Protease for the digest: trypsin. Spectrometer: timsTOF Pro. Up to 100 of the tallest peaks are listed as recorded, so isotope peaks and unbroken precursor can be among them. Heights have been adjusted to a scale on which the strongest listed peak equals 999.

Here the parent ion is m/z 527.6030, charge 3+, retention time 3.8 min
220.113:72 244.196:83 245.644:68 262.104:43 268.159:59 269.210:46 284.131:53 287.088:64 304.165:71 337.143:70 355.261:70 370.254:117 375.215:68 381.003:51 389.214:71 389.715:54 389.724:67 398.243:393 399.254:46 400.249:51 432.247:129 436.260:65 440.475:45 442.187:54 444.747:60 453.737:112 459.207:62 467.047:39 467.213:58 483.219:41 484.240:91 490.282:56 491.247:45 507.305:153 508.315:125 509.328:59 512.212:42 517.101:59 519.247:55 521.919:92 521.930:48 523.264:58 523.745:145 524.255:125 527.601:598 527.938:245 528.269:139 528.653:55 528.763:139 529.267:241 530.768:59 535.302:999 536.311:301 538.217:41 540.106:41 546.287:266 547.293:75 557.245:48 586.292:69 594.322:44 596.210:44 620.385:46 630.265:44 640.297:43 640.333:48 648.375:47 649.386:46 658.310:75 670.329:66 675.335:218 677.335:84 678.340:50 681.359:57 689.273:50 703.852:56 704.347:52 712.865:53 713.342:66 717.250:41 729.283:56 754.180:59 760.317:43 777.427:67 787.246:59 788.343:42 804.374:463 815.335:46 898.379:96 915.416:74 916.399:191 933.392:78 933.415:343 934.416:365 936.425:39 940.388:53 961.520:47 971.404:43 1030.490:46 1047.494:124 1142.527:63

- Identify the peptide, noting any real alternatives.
  RLQHLEEENKER
Match probability: 99%

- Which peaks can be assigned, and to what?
  b4++ (268.159) | y2+ (304.165) | a3+ (370.254) | b6++ (389.214) | b6++ isotope (389.715) | b3+ (398.243) | y3+ (432.247) | b7++ (453.737) | y7++ (467.213) | precursor-NH3+++ (521.930) | y8++ (523.745) | precursor+++ (527.601) | precursor+++ isotope (527.938) | precursor+++ 2nd isotope (528.269) | y4-NH3+ (529.267) | b4+ (535.302) | y4+ (546.287) | y4+ isotope (547.293) | b5+ (648.375) | y5-NH3+ (658.310) | y5+ (675.335) | b11++ (703.852) | b11++ isotope (704.347) | y11++ (712.865) | b6+ (777.427) | y6+ (804.374) | y7-H2O+ (915.416) | y7-NH3+ (916.399) | y7+ (933.415) | y7+ isotope (934.416)